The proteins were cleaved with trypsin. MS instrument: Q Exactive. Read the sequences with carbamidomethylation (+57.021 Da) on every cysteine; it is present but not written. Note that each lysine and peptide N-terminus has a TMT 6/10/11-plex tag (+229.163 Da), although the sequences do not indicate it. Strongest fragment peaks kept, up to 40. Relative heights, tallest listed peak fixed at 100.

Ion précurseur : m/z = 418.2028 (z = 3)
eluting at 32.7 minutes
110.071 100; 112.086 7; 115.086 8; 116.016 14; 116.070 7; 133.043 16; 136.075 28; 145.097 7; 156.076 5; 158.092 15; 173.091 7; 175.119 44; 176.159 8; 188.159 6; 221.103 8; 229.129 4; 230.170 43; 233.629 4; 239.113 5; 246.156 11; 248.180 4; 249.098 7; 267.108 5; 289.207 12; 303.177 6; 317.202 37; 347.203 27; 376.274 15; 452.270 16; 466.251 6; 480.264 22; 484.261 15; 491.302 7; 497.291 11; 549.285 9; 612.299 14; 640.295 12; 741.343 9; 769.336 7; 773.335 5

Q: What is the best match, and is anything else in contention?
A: SYCEHTAR (99%)

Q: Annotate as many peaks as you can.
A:
ion	m/z
imm. H	110.07
imm. R-NH3	112.09
imm. C(cam)	133.04
imm. Y	136.08
int. TA-CO	145.10
y1-NH3	158.09
int. TA	173.09
y1	175.12
int. HT-H2O	221.10
y2-NH3	229.13
cleaved tag	230.17
y4-H2O^2	233.63
int. HT	239.11
y2	246.16
int. EH-H2O	249.10
int. EH	267.11
a1	289.21
b1	317.20
y3	347.20
a2	452.27
y4-H2O	466.25
b2	480.26
y4	484.26
a3	612.30
b3	640.30
a4	741.34
b4	769.34
y6	773.34

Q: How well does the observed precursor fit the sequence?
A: Calculation gives m/z 418.2029, hence an error of -0.3 ppm.

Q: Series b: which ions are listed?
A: b1, b2, b3 and b4.

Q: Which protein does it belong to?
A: Transcription initiation factor TFIID subunit 8 (TAF8, Q7Z7C8), residues 78 to 85.